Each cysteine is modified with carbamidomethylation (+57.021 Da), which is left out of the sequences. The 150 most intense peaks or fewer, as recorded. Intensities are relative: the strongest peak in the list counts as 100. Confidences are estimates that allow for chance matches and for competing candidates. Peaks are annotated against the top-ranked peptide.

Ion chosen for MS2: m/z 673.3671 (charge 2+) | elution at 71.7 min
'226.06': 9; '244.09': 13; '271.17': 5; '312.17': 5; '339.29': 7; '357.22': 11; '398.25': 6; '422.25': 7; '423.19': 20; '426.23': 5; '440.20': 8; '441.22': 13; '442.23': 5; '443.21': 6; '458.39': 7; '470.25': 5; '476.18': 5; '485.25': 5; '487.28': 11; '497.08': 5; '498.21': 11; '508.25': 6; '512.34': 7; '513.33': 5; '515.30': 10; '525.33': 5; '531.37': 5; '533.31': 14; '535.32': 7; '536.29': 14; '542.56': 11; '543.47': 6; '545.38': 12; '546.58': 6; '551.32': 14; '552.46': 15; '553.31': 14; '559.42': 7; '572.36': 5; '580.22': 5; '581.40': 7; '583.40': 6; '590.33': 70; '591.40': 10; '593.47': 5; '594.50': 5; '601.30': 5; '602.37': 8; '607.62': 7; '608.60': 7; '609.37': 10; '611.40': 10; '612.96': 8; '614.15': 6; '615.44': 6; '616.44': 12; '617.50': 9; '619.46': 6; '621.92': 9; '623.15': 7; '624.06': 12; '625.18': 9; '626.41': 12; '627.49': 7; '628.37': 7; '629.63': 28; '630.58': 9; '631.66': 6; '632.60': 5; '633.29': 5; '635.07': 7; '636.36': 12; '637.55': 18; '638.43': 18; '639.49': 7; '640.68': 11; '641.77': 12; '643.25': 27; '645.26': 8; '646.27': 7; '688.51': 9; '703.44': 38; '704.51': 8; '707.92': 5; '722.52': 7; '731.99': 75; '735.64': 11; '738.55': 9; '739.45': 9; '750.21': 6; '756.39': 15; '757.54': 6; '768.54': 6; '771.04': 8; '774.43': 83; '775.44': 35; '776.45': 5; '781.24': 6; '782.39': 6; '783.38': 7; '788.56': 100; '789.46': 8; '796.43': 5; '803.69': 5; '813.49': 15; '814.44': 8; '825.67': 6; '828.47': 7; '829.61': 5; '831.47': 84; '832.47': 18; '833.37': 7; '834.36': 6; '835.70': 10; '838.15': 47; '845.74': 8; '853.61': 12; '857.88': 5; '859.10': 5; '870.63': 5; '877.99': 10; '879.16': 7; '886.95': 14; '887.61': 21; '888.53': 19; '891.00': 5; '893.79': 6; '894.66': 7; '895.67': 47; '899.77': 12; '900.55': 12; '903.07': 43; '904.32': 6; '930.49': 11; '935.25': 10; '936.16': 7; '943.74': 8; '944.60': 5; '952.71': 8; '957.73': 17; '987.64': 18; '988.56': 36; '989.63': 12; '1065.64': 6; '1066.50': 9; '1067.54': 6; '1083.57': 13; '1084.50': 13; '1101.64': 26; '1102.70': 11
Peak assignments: 244.09: y2 +PK | 357.22: y3 +L | 458.39: y4 +T | 545.38: y5 +S | 616.44: y6 +A | 774.43: y8 +TG | 887.61: y9 +I | 988.56: y10 +T | 1101.64: y11 +I | 551.32: y11²⁺ | 572.36: b5 | 756.39: y8-H2O | 783.38: b8-H2O | 1084.50: b11-H2O | 441.22: b4-H2O or y4-NH3 | 546.58: y5 13C | 757.54: y8-H2O 13C | 775.44: y8 13C | 989.63: y10 13C | 1102.70: y11 13C
Suggested sequence: Q(+0.98)DITITGASTLPK
Confidence: 98%
Lower-ranked matches: -
Mods: deamidation on Q1
Formula: C58H100N14O22
Cleavages seen: 9 of 12
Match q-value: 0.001
Precursor neutral mass: 1344.720 Da
Order not fixed by the main ion series: Q1-D2, T6-G7, P12-K13

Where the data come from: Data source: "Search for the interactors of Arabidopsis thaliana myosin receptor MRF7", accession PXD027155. Sample origin: Arabidopsis thaliana. Sample details: strain: Col-0; material: whole seedlings; genotype: overexpression of GFP-MRF7; treatment: GFP-Trap pull-down; time: 2 weeks; medium: half-strength MS agar; extract: GFP-Trap co-immunoprecipitate, in-gel trypsin digest. The digest was prepared with trypsin. Acquisition: CID on LTQ Orbitrap Velos. Low-resolution MS/MS; allow 0.5 m/z on fragment masses.